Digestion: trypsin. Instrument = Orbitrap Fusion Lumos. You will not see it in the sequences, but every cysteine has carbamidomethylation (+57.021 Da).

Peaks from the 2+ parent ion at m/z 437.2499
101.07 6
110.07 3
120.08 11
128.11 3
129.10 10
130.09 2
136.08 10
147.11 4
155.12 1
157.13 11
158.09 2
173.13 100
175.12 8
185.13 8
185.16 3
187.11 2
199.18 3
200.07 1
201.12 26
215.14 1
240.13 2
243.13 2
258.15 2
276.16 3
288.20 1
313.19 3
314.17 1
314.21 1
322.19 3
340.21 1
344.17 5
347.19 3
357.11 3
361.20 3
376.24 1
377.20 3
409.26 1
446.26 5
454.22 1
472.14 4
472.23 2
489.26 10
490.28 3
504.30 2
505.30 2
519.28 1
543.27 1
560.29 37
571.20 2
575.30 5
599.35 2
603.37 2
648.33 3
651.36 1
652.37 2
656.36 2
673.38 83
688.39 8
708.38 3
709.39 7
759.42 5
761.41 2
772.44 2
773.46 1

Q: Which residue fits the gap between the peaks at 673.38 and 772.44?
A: Gap 99.06: valine (V), residue mass 99.07.

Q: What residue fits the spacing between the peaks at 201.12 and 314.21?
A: The peaks are 113.09 apart, matching leucine or isoleucine (L/I) with residue mass 113.08.

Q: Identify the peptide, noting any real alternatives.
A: TVIAQWR
Chance of being right: 0.99

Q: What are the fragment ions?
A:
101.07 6 imm(Q)
110.07 3 unknown
120.08 11 unknown
128.11 3 unknown
129.10 10 unknown
130.09 2 unknown
136.08 10 unknown
147.11 4 unknown
155.12 1 unknown
157.13 11 int. IA-CO
158.09 2 y1-NH3
173.13 100 a2
175.12 8 y1
185.13 8 int. IA
185.16 3 unknown
187.11 2 unknown
199.18 3 unknown
200.07 1 unknown
201.12 26 b2
215.14 1 unknown
240.13 2 unknown
243.13 2 unknown
258.15 2 unknown
276.16 3 unknown
288.20 1 unknown
313.19 3 int. IAQ
314.17 1 unknown
314.21 1 b3
322.19 3 unknown
340.21 1 unknown
344.17 5 y2-NH3
347.19 3 unknown
357.11 3 unknown
361.20 3 y2
376.24 1 unknown
377.20 3 unknown
409.26 1 unknown
446.26 5 unknown
454.22 1 unknown
472.14 4 unknown
472.23 2 y3-NH3
489.26 10 y3
490.28 3 unknown
504.30 2 unknown
505.30 2 unknown
519.28 1 unknown
543.27 1 y4-NH3
560.29 37 y4
571.20 2 unknown
575.30 5 unknown
599.35 2 unknown
603.37 2 unknown
648.33 3 unknown
651.36 1 unknown
652.37 2 unknown
656.36 2 y5-NH3
673.38 83 y5
688.39 8 unknown
708.38 3 unknown
709.39 7 unknown
759.42 5 unknown
761.41 2 unknown
772.44 2 y6
773.46 1 unknown

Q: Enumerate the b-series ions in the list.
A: b2 and b3.